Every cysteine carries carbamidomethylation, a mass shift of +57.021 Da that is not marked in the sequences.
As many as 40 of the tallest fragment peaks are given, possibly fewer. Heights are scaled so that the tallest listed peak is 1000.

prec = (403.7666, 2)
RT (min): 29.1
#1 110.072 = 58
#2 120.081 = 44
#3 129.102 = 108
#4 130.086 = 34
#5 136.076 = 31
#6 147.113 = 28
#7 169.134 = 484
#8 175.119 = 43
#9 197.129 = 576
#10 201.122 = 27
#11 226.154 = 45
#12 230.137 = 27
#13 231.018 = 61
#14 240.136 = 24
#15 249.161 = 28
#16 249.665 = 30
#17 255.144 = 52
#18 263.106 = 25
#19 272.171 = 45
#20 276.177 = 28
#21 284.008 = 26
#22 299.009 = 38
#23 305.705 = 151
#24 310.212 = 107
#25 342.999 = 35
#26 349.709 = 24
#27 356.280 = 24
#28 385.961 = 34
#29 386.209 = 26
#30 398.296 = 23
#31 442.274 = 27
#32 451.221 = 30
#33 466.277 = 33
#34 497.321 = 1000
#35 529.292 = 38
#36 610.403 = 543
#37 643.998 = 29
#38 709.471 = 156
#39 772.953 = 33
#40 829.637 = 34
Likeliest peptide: PVLPKPR [0.98]
PTMs: none
Chemical formula: C38H67N11O8
Precursor error: +1.5 ppm
Share of listed intensity explained: 77%
Bond coverage: 5 of 6
Precursor neutral mass: 805.519 Da
Order not fixed by the main ion series: P4-K5
Labelled peaks:
169.134,a2
175.119,y1
197.129,b2
226.154,int PK
249.161,y4^2
255.144,y2-NH3
272.171,y2
305.705,y5^2
310.212,b3
497.321,y4
610.403,y5
709.471,y6

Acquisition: Sample: Homo sapiens. The digestion used trypsin. Fragmentation = HCD.